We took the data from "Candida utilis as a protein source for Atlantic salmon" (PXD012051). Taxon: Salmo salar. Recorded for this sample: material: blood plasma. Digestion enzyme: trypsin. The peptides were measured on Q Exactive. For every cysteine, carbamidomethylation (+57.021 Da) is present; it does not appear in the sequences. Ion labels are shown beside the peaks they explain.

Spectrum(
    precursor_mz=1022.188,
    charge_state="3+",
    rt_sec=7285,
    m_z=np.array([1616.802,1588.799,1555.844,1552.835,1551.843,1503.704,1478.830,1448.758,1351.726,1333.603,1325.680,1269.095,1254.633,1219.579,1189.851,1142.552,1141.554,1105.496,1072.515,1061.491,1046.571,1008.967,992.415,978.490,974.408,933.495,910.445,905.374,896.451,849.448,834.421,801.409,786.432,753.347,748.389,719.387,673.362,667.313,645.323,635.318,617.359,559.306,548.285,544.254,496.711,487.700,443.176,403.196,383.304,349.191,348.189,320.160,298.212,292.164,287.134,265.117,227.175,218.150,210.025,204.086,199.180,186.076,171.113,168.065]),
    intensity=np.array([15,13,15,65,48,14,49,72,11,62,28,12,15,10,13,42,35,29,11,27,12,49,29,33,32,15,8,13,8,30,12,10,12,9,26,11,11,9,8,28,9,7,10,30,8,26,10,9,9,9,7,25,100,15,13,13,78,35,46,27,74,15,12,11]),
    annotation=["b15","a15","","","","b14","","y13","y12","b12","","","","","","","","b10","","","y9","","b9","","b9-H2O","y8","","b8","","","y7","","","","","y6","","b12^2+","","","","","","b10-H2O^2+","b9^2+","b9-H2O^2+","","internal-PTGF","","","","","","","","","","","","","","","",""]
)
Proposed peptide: NSERDATMSILDIGLPTGFIVDTDDLKK (high)
Mods: none; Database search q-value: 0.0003; From protein: Complement C3 (LOC106605128, A0ABM3ETF7); Precursor neutral mass: 3063.542 Da; Stretches of unproven order: N1-M8, L11-D12, I13-G14, T17-F19, T23-K28